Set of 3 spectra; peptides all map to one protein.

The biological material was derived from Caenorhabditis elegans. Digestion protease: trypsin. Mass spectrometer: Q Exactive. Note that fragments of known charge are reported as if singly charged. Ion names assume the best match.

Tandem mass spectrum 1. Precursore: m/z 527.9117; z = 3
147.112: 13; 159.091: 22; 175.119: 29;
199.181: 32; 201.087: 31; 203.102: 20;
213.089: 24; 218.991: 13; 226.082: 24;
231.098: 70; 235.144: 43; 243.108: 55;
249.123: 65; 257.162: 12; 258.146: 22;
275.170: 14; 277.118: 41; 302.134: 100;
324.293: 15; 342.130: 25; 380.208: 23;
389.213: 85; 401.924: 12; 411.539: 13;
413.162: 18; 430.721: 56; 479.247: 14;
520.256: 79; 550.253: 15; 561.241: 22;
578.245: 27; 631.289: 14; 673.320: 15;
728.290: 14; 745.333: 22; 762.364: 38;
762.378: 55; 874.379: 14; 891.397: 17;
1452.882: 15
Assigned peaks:
y1 +K: 147.112
y2 +Q: 275.170
y3 +N: 389.213
y4 +M: 520.256
y7 +ENQ: 891.397
b2 +FE: 277.118
b5 +TEA: 578.245
y2-H2O: 257.162
y2-NH3: 258.146
y5-NH3: 631.289
y6-NH3: 745.333
y7-NH3: 874.379
b6-H2O: 673.320
a2: 249.123
a5: 550.253
internal TEA: 302.134
Top hit: FETEAIENQMNQK [secure, 99%]

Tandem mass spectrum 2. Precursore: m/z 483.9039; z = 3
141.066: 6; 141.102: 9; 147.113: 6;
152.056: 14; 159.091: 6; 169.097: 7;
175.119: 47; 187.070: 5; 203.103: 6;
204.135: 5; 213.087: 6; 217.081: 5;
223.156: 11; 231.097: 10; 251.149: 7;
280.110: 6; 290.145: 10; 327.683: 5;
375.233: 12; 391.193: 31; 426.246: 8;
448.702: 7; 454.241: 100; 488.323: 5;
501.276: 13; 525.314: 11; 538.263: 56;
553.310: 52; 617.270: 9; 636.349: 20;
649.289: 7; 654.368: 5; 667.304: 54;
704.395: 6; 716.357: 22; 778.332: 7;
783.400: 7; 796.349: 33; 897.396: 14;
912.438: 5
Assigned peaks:
y1 +R: 175.119
y2 +D: 290.145
y3 +T: 391.193
y4 +F: 538.263
y5 +E: 667.304
y6 +E: 796.349
y7 +T: 897.396
b4: 454.241
b5 +V: 553.310
b6++ +T: 327.683
b7 +E: 783.400
b8 +E: 912.438
y5-H2O: 649.289
y6-H2O: 778.332
b6-H2O: 636.349
a4: 426.246
a5: 525.314
internal AP-CO: 141.102
internal AP: 169.097
internal TE-CO: 203.103
internal TE-H2O: 213.087
internal TD: 217.081
internal TE: 231.097
Top hit: RAPEVTEEFTDR [secure, 99%]

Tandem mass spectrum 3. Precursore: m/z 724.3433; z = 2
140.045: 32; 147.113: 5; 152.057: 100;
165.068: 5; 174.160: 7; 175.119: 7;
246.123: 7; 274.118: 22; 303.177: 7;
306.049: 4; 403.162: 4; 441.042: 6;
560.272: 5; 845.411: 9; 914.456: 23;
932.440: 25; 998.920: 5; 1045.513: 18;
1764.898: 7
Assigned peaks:
y1 +R: 175.119
y2 +Q: 303.177
y5 +AAD: 560.272
y8 +GEV: 845.411
y9 +S: 932.440
y10 +L: 1045.513
b2 +SW: 274.118
b3 +E: 403.162
a2: 246.123
Top hit: SWELSGEVAADQR [secure, 99%]

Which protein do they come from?
U3 small nucleolar ribonucleoprotein protein MPP10 (CELE_Y75B8A.7, Q9XW58).

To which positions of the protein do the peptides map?
SWELSGEVAADQR (359-371), RAPEVTEEFTDR (389-400), FETEAIENQMNQK (430-442).

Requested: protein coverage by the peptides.
Coverage: 38 of 648 residues, 6%.